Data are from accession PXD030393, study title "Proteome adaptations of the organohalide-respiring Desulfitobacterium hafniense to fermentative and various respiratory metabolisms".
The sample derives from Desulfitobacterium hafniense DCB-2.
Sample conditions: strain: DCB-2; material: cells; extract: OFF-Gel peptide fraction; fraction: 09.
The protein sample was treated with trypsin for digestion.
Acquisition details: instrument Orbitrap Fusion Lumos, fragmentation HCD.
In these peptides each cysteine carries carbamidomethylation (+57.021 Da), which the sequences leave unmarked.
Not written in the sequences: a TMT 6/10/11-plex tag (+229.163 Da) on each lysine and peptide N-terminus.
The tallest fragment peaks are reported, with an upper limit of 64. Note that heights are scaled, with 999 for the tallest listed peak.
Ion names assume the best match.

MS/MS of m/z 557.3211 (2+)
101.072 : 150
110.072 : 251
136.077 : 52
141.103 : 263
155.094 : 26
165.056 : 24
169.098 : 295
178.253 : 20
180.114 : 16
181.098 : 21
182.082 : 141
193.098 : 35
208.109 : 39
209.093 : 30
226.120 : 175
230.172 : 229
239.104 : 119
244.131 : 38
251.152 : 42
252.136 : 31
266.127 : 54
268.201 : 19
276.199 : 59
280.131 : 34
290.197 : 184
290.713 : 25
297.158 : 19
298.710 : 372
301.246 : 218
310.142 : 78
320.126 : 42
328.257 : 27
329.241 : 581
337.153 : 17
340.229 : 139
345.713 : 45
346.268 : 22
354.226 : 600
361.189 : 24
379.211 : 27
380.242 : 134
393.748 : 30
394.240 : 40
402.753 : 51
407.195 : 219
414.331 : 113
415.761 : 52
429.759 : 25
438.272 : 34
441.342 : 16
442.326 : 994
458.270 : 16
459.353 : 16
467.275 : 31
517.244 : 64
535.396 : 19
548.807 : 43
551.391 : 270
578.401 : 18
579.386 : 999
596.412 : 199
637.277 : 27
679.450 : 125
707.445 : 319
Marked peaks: y1 (182.082), y2 (239.104), y3 (310.142), y4 (407.195), b1 (329.241), b2 (442.326), b3 (579.386), b4 (707.445), b4^2+ (354.226), b5^2+ (402.753), b6^2+ (438.272), b4-17^2+ (345.713), b5-18^2+ (393.748), b5-17^2+ (394.240), b6-17^2+ (429.759), b7-17^2+ (458.270), a1 (301.246), a2 (414.331), a3 (551.391), a4 (679.450), precursor-17^2+ (548.807), PA-28 internal (141.103), PA internal (169.098), QP internal (226.120), IH internal (251.152), HQ internal (266.127), QPA internal (297.158), IHQ internal (379.211), imm(Q) (101.072), imm(H) (110.072), imm(Y) (136.077), cleaved tag (230.172)
Leading candidate: VIHQPAGY (99%)
Modifications: only the fixed ones | Calculated mass: 1112.6181 Da | Share of listed intensity explained: 78% | Bond coverage: 7 of 7 | Species: Desulfitobacterium hafniense | Observed mass: 1112.628 Da | Specificity: one end was not made by the enzyme | Order not shown by the fragments: none